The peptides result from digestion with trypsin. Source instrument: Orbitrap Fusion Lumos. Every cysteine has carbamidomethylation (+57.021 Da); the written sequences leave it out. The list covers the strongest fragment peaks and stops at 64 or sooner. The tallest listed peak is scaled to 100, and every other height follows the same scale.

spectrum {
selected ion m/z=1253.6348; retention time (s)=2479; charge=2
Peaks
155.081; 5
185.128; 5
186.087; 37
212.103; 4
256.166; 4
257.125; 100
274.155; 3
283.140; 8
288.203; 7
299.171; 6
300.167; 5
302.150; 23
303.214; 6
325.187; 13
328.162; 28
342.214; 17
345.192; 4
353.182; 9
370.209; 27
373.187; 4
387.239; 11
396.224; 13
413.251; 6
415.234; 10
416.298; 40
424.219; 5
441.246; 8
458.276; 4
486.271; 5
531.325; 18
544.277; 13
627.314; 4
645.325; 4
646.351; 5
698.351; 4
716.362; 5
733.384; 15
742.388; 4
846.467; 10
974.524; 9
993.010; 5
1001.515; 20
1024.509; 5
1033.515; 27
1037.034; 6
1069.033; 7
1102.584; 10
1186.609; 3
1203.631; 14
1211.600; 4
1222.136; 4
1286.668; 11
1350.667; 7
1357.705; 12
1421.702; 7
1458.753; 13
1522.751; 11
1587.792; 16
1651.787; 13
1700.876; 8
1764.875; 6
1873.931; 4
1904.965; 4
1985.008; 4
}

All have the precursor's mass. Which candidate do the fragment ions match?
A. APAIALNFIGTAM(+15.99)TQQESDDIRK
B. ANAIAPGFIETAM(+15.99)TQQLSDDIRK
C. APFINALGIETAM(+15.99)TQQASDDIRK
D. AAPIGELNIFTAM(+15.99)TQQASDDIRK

Candidate B: ANAIAPGFIETAM(+15.99)TQQLSDDIRK. Matched b and y ion counts: 5 for A, 21 for B, 5 for C and 5 for D.

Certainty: near certain, 99%
Assigned peaks:
internal-PG: 155.081
internal-AI: 185.128
b2: 186.087
internal-AIA: 256.166
b3: 257.125
internal-NAI: 299.171
internal-PGF: 302.150
y2: 303.214
a4: 342.214
b4-NH3: 353.182
b4: 370.209
internal-APGF: 373.187
a5: 413.251
internal-PGFI: 415.234
y3: 416.298
b5-NH3: 424.219
b5: 441.246
y4: 531.325
internal-PGFIE: 544.277
internal-PGFIET: 645.325
y5: 646.351
y6-NH3: 716.362
y6: 733.384
b8: 742.388
y7: 846.467
y8: 974.524
y18-CH4SO(2+): 1001.515
y18-H2O(2+): 1024.509
y18(2+): 1033.515
y19-CH4SO(2+): 1037.034
y19(2+): 1069.033
y9: 1102.584
y10-NH3: 1186.609
y10: 1203.631
y11-CH4SO: 1286.668
y11: 1350.667
y12-CH4SO: 1357.705
y12: 1421.702
y13-CH4SO: 1458.753
y13: 1522.751
y14-CH4SO: 1587.792
y14: 1651.787
y15-CH4SO: 1700.876
y15: 1764.875
y17-CH4SO: 1904.965